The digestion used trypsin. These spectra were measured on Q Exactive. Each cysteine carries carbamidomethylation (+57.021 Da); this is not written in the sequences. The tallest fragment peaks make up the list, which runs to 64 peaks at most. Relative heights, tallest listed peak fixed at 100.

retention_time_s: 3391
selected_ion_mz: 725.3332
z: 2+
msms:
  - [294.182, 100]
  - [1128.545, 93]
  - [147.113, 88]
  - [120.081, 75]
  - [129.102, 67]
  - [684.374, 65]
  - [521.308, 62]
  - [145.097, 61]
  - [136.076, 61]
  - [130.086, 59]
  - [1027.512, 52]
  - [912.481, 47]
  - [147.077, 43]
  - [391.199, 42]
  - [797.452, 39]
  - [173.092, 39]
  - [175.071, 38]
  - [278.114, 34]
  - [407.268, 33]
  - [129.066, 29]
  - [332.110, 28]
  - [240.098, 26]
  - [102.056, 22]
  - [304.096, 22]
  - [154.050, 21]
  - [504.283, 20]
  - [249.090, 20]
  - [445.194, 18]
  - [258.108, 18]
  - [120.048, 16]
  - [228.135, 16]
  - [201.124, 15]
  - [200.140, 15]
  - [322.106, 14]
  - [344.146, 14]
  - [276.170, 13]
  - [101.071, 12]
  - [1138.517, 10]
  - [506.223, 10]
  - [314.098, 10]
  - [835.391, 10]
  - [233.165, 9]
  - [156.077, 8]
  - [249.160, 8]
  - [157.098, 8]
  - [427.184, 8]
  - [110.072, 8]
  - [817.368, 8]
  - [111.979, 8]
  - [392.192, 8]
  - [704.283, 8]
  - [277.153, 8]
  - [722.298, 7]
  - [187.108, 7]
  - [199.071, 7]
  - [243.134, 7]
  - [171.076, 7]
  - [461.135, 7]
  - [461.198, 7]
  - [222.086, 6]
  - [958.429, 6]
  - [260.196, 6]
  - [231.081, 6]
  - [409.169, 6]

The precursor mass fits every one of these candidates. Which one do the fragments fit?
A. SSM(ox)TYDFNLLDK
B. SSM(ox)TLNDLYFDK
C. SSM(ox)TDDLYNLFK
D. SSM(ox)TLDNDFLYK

SSM(ox)TDDLYNLFK, choice C. Ion matches (b and y): 5 for A, 5 for B, 11 for C and 5 for D.

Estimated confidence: 0.99
Matched peaks:
ion	m/z
y2	294.182
y9	1128.545
y1	147.113
immonium F	120.081
y1-18	129.102
y5	684.374
y4	521.308
immonium Y	136.076
y1-17	130.086
y8	1027.512
y7	912.481
a2	147.077
internal-LYN	391.199
y6	797.452
b2	175.071
internal-YN	278.114
y3	407.268
internal-TDD	332.110
b3-18	304.096
y4-17	504.283
internal-M(ox)T	249.090
internal-TDDL	445.194
b3-64	258.108
internal-NL	228.135
internal-NL-28	200.140
b3	322.106
internal-DDL	344.146
y2-18	276.170
internal-DLYN	506.223
internal-TDD-18	314.098
y2-17	277.153
internal-M(ox)T-18	231.081